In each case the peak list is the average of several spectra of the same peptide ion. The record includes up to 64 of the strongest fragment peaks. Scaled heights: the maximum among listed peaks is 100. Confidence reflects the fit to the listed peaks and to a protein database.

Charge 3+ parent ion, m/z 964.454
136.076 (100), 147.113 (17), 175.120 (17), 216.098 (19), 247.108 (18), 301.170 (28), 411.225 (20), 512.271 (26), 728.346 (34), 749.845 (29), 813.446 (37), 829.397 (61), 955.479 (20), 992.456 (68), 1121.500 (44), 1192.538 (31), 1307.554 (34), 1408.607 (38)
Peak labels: Y immonium 136.076 | y1 147.113 | y3 411.225 | y4 512.271 | y6 728.346 | b9 813.446 | y7 829.397 | y8 992.456 | y9 1121.500 | y10 1192.538 | y11 1307.554 | y12 1408.607
Top hit: AALSASVNVVGSYTYTDAEYTTDTTYK
P(correct): 90%
Theoretical neutral mass: 2890.3396 Da | Matched intensity: 80% | Residues the ladder does not order: A1-V9, V10-Y15, T22-D23, T25-Y26

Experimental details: This one is from Escherichia coli. MS/MS fragmentation: HCD.